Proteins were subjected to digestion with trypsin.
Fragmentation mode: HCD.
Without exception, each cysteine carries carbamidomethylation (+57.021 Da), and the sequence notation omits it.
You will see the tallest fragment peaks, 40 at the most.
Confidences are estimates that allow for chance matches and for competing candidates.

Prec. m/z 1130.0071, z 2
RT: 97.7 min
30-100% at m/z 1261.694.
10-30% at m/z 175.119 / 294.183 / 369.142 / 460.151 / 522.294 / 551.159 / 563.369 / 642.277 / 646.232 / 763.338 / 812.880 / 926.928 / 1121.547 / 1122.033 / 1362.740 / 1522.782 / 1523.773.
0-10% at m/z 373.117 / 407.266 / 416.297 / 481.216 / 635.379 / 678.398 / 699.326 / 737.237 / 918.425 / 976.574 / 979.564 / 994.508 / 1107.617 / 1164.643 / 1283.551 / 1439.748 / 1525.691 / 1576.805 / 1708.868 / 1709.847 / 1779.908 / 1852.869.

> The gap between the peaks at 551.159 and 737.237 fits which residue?
gap=186.078; residue=tryptophan (W); residue mass=186.079

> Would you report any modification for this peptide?
Reportable modification: yes; acetylation on the N-terminus.

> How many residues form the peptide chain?
Peptide length = 19 residues.

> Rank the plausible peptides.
{"[+42.0106]-STCCWCTPGGASTIDFLKR": 0.99}

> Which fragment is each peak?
{"y1+": 175.12, "b3-H2O+": 373.12, "y3+": 416.30, "b4+": 551.16, "y4+": 563.37, "y5+": 678.40, "b5+": 737.24, "y8+": 979.56, "y10+": 1107.62, "y11+": 1164.64, "y12+": 1261.69, "y13+": 1362.74, "y14+": 1522.78, "y14+ isotope": 1523.77, "y15+": 1708.87}

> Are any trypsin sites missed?
Number missed: 1, directly after K18.

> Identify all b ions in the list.
b4 and b5.

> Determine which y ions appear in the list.
y1, y3, y4, y5, y8, y10, y11, y12, y13, y14 and y15.

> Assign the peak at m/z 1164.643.
The peak at m/z 1164.643 is assigned to y11+, which represents the last 11 residues (GGASTIDFLKR), charge 1+.